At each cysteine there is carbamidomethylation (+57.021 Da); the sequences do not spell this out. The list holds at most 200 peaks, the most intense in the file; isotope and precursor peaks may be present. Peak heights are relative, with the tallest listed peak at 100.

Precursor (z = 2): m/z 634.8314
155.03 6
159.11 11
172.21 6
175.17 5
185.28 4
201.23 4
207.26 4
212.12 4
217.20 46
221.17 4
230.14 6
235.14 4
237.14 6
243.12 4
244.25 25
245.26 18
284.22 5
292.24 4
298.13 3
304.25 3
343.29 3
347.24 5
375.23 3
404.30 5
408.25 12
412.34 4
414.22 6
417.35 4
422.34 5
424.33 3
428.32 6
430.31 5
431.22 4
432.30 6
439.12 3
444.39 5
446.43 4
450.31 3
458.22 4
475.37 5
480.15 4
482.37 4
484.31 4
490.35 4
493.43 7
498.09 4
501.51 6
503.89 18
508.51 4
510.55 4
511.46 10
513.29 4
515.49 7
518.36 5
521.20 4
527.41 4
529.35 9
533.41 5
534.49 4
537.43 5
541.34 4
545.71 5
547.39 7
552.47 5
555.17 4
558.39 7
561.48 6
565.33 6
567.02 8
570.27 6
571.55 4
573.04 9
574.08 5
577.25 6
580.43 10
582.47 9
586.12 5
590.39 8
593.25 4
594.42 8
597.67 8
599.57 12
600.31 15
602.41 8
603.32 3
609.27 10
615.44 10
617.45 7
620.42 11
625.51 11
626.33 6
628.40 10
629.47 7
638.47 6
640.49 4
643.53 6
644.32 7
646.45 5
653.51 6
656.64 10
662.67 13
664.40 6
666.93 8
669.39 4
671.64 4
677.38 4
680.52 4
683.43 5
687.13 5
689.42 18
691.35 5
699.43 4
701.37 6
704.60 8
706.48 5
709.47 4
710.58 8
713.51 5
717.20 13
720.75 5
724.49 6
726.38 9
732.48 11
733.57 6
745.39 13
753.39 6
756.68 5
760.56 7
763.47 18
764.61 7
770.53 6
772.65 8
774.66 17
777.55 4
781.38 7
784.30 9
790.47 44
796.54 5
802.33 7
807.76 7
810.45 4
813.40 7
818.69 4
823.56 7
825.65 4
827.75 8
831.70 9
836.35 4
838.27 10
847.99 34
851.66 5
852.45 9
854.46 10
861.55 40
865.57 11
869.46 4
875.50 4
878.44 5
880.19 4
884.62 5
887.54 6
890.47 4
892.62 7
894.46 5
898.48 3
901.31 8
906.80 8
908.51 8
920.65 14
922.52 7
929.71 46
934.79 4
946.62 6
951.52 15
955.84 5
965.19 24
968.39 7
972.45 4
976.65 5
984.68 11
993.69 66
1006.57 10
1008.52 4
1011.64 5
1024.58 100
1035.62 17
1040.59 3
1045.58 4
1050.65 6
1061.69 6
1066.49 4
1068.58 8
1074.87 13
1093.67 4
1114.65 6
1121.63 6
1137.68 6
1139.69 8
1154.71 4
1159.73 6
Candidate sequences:
#1 MIYATSSATVPK | 0.99
PTMs: none
Precursor mass error: +0.0 ppm
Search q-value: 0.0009
Precursor neutral mass: 1267.648 Da
Order taken from the database: S7-A8, P11-K12
Peak assignments:
217.20: a2
244.25: y2
343.29: y3
408.25: b3
444.39: y4
580.43: b5
602.41: y6
603.32: y6 M+1
689.42: y7
726.38: a7
790.47: y8
861.55: y9
908.51: b9-H2O
1006.57: y10-H2O
1024.58: y10
1137.68: y11

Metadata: Sample details: run type: fraction series; organism: Candidatus Nanohaloarchaeum antarcticus with Halorubrum lacusprofundi (enrichment co-culture); material: cells (whole cell protein extract); extract: SDS-PAGE gel slice, in-gel trypsin digest; fraction: gel slice 95-175 kDa. Digestion of the proteins employed trypsin. Instrument | Orbitrap Fusion Lumos. Low-resolution MS/MS; allow 0.5 m/z on fragment masses.